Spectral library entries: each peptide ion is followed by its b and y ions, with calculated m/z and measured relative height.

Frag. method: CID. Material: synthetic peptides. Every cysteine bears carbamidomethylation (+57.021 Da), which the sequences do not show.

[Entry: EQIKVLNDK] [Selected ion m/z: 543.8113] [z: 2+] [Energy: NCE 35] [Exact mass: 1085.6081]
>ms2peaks
245.137 4 [y4^2]; 258.108 4 [b2];
299.682 12 [b5^2]; 358.719 4 [y6^2];
371.193 32 [b3]; 413.245 2 [b7^2];
415.261 9 [y7^2]; 470.759 5 [b8^2];
479.290 39 [y8^2]; 489.267 2 [y4];
499.287 2 [b4]; 588.335 1 [y5];
716.430 100 [y6]; 825.483 4 [b7];
829.514 8 [y7]; 940.510 16 [b8];
957.573 3 [y8]

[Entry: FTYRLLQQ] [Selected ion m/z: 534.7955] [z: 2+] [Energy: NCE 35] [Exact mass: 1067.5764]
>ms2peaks
249.123 13 [b2]; 275.135 19 [y2];
329.206 2 [y5^2]; 341.190 2 [b5^2];
388.219 10 [y3]; 397.732 2 [b6^2];
410.737 3 [y6^2]; 412.187 3 [b3];
461.761 13 [b7^2]; 501.303 42 [y4];
568.288 11 [b4]; 657.404 10 [y5];
681.372 27 [b5]; 794.456 86 [b6];
820.468 32 [y6]; 921.515 4 [y7];
922.515 100 [b7]

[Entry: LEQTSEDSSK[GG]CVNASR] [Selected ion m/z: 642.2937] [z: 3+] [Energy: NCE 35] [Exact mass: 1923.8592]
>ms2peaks
243.134 16 [b2]; 262.151 3 [y2];
333.188 4 [y3]; 353.669 2 [y6^2];
371.193 6 [b3]; 447.231 21 [y4];
472.240 5 [b4]; 474.738 7 [y7^2];
518.254 5 [y8^2]; 546.299 10 [y5];
559.272 3 [b5]; 561.770 37 [y9^2];
610.276 3 [b10^2]; 619.283 16 [y10^2];
683.804 16 [y11^2]; 688.315 2 [b6];
690.291 3 [b11^2]; 706.330 19 [y6];
727.320 37 [y12^2]; 739.825 2 [b12^2];
777.844 70 [y13^2]; 796.846 2 [b13^2];
803.342 4 [b7]; 841.874 100 [y14^2];
890.374 2 [b8]; 906.395 8 [y15^2];
948.468 1 [y7]; 977.406 1 [b9];
1122.532 1 [y9]

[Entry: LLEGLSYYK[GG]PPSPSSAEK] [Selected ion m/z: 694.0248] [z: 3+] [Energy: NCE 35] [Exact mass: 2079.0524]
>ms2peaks
227.175 5 [b2]; 261.132 1 [y5^2];
353.174 2 [y7^2]; 356.218 5 [b3];
401.701 5 [y8^2]; 413.239 2 [b4];
450.227 100 [y9^2]; 521.257 2 [y5];
526.324 8 [b5]; 571.296 16 [y10^2];
591.314 18 [b9^2]; 613.356 6 [b6];
618.309 11 [y6]; 639.840 6 [b10^2];
652.828 12 [y11^2]; 705.341 3 [y7];
731.882 4 [b12^2]; 734.359 7 [y12^2];
776.419 4 [b7]; 777.875 22 [y13^2];
780.409 1 [b13^2]; 802.394 21 [y8];
823.925 1 [b14^2]; 834.417 6 [y14^2];
862.928 15 [y15^2]; 899.447 55 [y9];
902.959 3 [b16^2]; 927.449 68 [y16^2];
939.482 7 [b8]; 967.481 2 [b17^2];
983.991 5 [y17^2]; 1181.620 32 [b9]